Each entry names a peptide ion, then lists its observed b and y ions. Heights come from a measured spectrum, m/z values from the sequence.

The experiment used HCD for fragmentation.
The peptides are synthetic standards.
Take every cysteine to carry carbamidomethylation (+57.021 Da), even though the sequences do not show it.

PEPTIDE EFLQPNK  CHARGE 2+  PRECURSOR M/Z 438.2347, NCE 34
147.113 -- 13 y1
261.156 -- 26 y2
277.118 -- 8 b2
300.179 -- 1 y5(2+)
358.208 -- 100 y3
390.202 -- 1 b3
486.267 -- 4 y4
599.351 -- 10 y5
746.420 -- 2 y6

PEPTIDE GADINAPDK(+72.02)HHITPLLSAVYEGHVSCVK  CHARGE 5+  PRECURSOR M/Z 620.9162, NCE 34
129.066 -- 84 b2
147.113 -- 33 y1
244.093 -- 100 b3
246.181 -- 16 y2
357.177 -- 13 b4
393.700 -- 16 y7(2+)
471.220 -- 6 b5
493.244 -- 7 y4
542.257 -- 18 b6
721.855 -- 26 b13(2+)
729.380 -- 41 b20(3+)
770.381 -- 20 b14(2+)
786.393 -- 41 y7
826.923 -- 63 b15(2+)
829.932 -- 9 y15(2+)
883.465 -- 31 b16(2+)
926.981 -- 8 b17(2+)
991.503 -- 9 y26(3+)
1091.512 -- 6 b10
1341.655 -- 9 b12
1442.702 -- 6 b13

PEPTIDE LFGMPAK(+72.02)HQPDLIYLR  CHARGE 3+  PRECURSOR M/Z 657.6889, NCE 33
175.119 -- 46 y1
261.160 -- 31 b2
318.181 -- 69 b3
451.266 -- 9 y3
577.819 -- 7 y9(2+)
677.434 -- 28 y5
677.878 -- 12 y10(2+)
761.922 -- 71 y12(2+)
855.953 -- 26 y14(2+)
889.514 -- 100 y7
1017.573 -- 36 y8
1154.632 -- 52 y9

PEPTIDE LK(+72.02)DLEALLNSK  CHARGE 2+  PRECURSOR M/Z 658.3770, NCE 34
147.113 -- 19 y1
234.145 -- 16 y2
314.207 -- 39 b2
336.184 -- 2 b5(2+)
348.188 -- 40 y3
428.245 -- 8 b7(2+)
429.234 -- 53 b3
461.272 -- 36 y4
542.318 -- 2 b4
574.356 -- 22 y5
585.324 -- 2 b10(2+)
601.835 -- 5 y10(2+)
645.393 -- 30 y6
671.361 -- 2 b5
742.398 -- 8 b6
774.436 -- 29 y7
855.482 -- 4 b7
887.520 -- 32 y8
1002.547 -- 100 y9
1202.663 -- 14 y10

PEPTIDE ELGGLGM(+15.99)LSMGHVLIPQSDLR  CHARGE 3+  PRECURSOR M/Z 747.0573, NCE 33
175.119 -- 33 y1
243.134 -- 9 b2
288.203 -- 41 y2
357.177 -- 6 b4
589.338 -- 7 y10(2+)
600.281 -- 12 b12(2+)
715.373 -- 100 y6
783.427 -- 7 y14(2+)
828.457 -- 16 y7
875.455 -- 5 b17(2+)
885.456 -- 15 y16(2+)
941.541 -- 35 y8
999.019 -- 11 y19(2+)
1040.610 -- 18 y9
1234.690 -- 9 y11
1452.763 -- 6 y13

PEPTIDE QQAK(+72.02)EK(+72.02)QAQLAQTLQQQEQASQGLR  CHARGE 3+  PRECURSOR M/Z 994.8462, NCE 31
175.119 -- 95 y1
257.124 -- 30 b2
288.203 -- 6 y2
345.224 -- 40 y3
429.222 -- 25 b6(2+)
473.283 -- 34 y4
493.251 -- 45 b7(2+)
528.278 -- 38 b4
528.770 -- 16 b8(2+)
560.315 -- 60 y5
592.799 -- 19 b9(2+)
631.352 -- 70 y6
649.341 -- 44 b10(2+)
657.320 -- 22 b5
684.859 -- 16 b11(2+)
743.884 -- 27 y13(2+)
759.411 -- 80 y7
799.413 -- 29 b13(2+)
857.436 -- 28 b6
888.453 -- 79 y8
985.495 -- 39 b7
1016.512 -- 100 y9
1056.532 -- 29 b8
1144.571 -- 26 y10
1184.591 -- 42 b9
1255.628 -- 2 b21(2+)
1272.629 -- 60 y11
1297.675 -- 31 b10
1368.712 -- 11 b11
1385.713 -- 24 y12
1486.761 -- 18 y13
1614.819 -- 15 y14
1685.857 -- 9 y15
1798.941 -- 5 y16

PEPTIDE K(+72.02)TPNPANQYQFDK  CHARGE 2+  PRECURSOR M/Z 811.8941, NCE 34
147.113 -- 20 y1
262.140 -- 15 y2
302.171 -- 28 b2
341.182 -- 4 b6(2+)
409.208 -- 12 y3
537.267 -- 11 y4
555.764 -- 23 y9(2+)
661.312 -- 8 y11(2+)
700.330 -- 16 y5
828.389 -- 5 y6
942.432 -- 20 y7
1013.469 -- 10 y8
1110.521 -- 100 y9
1224.564 -- 7 y10
1321.617 -- 43 y11
1422.665 -- 5 y12

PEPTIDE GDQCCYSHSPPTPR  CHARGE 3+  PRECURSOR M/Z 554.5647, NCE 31
173.056 -- 39 b2
175.119 -- 68 y1
272.172 -- 100 y2
373.219 -- 3 y3
396.212 -- 12 y7(2+)
439.728 -- 4 y8(2+)
461.145 -- 8 b4
470.272 -- 37 y4
521.259 -- 21 y9(2+)
548.185 -- 4 b9(2+)
567.325 -- 66 y5
654.357 -- 23 y6
681.290 -- 32 y11(2+)
791.416 -- 18 y7
878.448 -- 19 y8
1041.511 -- 6 y9
1201.542 -- 3 y10

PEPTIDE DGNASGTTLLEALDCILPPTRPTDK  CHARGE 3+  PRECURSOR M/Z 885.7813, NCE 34
147.113 -- 2 y1
173.056 -- 8 b2
262.140 -- 1 y2
287.099 -- 31 b3
358.136 -- 9 b4
407.725 -- 2 y7(2+)
445.168 -- 2 b5
456.251 -- 11 y8(2+)
460.240 -- 5 y4
502.189 -- 1 b6
616.341 -- 2 y5
717.389 -- 1 y6
798.924 -- 1 y14(2+)
814.442 -- 8 y7
863.446 -- 3 y15(2+)
911.495 -- 100 y8
919.988 -- 3 y16(2+)
976.530 -- 2 y17(2+)
1024.579 -- 17 y9
1027.054 -- 2 y18(2+)
1106.088 -- 4 y20(2+)
1130.532 -- 1 b12
1137.663 -- 5 y10
1149.604 -- 5 y21(2+)
1185.123 -- 1 y22(2+)
1297.693 -- 7 y11
1412.720 -- 9 y12
1525.804 -- 6 y13
1596.841 -- 5 y14
1725.884 -- 4 y15
1838.968 -- 3 y16

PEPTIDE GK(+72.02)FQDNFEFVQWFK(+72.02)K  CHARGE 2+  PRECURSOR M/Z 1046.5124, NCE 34
147.113 -- 16 y1
258.145 -- 100 b2
347.229 -- 67 y2
405.213 -- 27 b3
494.297 -- 46 y3
680.377 -- 46 y4
808.435 -- 24 y5
907.504 -- 24 y6
1054.572 -- 22 y7
1183.615 -- 21 y8
1330.683 -- 14 y9
1444.726 -- 8 y10
1559.753 -- 13 y11
1687.812 -- 5 y12
1834.880 -- 4 y13